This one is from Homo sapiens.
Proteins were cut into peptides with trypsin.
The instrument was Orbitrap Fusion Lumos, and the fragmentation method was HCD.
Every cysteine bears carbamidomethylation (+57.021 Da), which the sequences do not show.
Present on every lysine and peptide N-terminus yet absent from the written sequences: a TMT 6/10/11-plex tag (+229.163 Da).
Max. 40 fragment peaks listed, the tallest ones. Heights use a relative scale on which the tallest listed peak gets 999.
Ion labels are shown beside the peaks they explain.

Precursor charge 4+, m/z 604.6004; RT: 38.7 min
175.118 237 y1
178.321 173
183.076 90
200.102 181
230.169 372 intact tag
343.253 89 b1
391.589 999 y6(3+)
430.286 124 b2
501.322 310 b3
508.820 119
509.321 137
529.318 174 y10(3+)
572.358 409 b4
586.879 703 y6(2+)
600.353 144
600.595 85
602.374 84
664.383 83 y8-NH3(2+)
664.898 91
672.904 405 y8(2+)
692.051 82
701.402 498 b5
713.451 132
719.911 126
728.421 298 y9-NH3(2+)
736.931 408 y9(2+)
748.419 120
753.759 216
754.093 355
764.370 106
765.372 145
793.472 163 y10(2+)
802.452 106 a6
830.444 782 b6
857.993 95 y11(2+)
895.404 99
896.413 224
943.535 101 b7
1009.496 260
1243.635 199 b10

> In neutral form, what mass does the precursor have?
(m/z − 1.00728) × 4 = 2414.372 Da.

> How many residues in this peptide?
16 amino acid residues.

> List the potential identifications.
LSAAEEIQGDGPKKER (firm, 99%)

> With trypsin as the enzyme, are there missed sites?
Total missed: 2 (after K13 and K14).